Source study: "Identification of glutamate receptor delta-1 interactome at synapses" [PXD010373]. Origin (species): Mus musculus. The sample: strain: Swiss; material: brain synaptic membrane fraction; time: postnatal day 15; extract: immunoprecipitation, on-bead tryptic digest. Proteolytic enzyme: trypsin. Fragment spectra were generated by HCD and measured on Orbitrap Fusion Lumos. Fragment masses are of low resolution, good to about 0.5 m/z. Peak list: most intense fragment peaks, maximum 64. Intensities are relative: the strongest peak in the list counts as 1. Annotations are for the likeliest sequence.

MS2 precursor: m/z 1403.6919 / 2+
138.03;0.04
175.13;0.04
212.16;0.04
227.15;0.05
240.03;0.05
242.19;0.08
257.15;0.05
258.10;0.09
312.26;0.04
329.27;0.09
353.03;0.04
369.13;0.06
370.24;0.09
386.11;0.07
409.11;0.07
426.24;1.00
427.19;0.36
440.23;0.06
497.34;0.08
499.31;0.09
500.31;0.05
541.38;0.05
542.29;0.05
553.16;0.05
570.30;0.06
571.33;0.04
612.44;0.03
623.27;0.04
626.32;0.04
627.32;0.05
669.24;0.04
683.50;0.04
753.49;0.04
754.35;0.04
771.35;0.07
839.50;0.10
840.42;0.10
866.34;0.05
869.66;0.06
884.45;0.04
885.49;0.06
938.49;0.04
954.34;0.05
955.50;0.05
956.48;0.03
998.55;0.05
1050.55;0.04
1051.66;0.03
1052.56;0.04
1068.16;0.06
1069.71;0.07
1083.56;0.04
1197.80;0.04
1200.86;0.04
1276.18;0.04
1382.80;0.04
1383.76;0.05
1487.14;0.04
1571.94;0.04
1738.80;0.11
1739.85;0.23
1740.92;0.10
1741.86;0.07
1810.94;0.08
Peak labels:
175.13,y1 +R
329.27,y3 +GP
426.24,y4 +P
541.38,y5 +D
669.24,y6 +Q
839.50,y8 +GL
954.34,y9 +D
1083.56,y10 +E
1382.80,y13 +GLE
1738.80,y17
242.19,b2 +LQ
370.24,b3 +Q
499.31,b4 +E
570.30,b5 +A
627.32,b6 +G
771.35,b8 +SG
884.45,b9 +I
312.26,y3-NH3
553.16,b5-NH3
753.49,b8-H2O
754.35,b8-NH3
866.34,b9-H2O
1050.55,b11-H2O
427.19,y4 isotope
Match: LQQEAGSGILAPAGMGLEEDGLQDPGPR
Probability: 0.98
Lower-ranked matches: n/a
Formula: C118H192N34O43S
Calculated mass: 2805.3603 Da
Precursor error: +3.2 ppm
Cleavages seen: 17 of 27
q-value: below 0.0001
Precursor neutral mass: 2805.369 Da
Residues the ladder does not order: L1-Q2, S7-G8, L10-A11, P12-M15, G16-E18, G21-L22, G26-P27